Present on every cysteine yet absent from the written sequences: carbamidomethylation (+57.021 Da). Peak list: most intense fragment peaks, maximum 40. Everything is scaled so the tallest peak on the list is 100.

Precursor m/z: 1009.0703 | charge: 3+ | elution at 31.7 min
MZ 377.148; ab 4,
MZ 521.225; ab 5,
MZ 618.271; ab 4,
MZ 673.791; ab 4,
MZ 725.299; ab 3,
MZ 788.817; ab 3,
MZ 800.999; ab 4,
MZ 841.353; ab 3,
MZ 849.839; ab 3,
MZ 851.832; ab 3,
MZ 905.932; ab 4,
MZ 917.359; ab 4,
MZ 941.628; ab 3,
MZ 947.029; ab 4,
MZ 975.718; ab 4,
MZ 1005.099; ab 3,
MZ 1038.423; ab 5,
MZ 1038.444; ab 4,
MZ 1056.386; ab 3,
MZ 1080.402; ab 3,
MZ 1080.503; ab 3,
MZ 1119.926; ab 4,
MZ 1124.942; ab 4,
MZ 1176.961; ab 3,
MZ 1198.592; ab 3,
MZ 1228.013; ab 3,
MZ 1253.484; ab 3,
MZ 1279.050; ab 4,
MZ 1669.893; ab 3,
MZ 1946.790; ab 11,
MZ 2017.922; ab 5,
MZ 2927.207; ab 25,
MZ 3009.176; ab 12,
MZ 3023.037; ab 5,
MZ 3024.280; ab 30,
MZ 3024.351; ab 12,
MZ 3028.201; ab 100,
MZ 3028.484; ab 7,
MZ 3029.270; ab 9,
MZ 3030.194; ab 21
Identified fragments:
| m/z | ion |
|---|---|
| 1119.926 | y18(2+) |
| 917.359 | b15(2+) |
| 1946.790 | b16 +I |
| 1038.423 | b17(2+) +E |
| 1253.484 | b21(2+) |
Best candidate: GENPFEIQDHS(+79.97)QDQQIEGDEEDEEK (confidence 0.60)

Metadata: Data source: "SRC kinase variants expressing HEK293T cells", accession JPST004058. Species of origin: Homo sapiens. The sample: strain: HEK293T; material: cell lysate; extract: TiO2 phosphopeptide enrichment. Protein digestion was performed with trypsin.